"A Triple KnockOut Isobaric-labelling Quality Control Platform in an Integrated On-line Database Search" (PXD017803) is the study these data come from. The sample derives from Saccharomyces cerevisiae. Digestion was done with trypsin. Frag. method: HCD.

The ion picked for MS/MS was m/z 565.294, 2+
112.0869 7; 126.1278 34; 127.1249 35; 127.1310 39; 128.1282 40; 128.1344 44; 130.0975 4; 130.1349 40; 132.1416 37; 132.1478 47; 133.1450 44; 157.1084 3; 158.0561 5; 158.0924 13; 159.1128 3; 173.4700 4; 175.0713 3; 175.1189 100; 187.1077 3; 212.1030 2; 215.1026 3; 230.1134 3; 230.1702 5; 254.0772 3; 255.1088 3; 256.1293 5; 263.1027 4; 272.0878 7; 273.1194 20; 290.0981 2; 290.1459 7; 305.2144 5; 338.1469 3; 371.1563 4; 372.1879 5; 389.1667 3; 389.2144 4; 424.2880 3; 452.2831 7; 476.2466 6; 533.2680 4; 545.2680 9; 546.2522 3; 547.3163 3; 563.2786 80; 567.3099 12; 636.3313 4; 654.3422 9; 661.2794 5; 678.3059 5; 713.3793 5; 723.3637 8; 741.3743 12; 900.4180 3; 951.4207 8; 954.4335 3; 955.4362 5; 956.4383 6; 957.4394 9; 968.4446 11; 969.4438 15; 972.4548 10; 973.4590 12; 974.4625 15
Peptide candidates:
  [iTRAQ8plex]-FDSSVDR, near certain, 99%
Monoisotopic mass: 1128.5718 Da; Intensity explained: 40%; Bonds covered: 6 of 6; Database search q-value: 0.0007; From protein: FK506-binding protein 1 (FPR1, P20081); Location: 43-49; Species: Saccharomyces cerevisiae; Observed mass: 1128.573 Da
Matched peaks:
- 175.1189: y1
- 290.1459: y2
- 389.2144: y3
- 476.2466: y4
- 563.2786: y5
- 678.3059: y6
- 452.2831: b1
- 567.3099: b2
- 654.3422: b3
- 741.3743: b4
- 157.1084: y1-H2O
- 158.0924: y1-NH3
- 273.1194: y2-NH3
- 372.1879: y3-NH3
- 230.1134: y4-NH3^2
- 545.2680: y5-H2O
- 546.2522: y5-NH3
- 661.2794: y6-NH3
- 636.3313: b3-H2O
- 723.3637: b4-H2O
- 424.2880: a1
- 713.3793: a4
- 272.0878: int DSS-H2O
- 290.0981: int DSS
- 389.1667: int DSSV
- 112.0869: imm R-NH3
- 305.2144: tag ion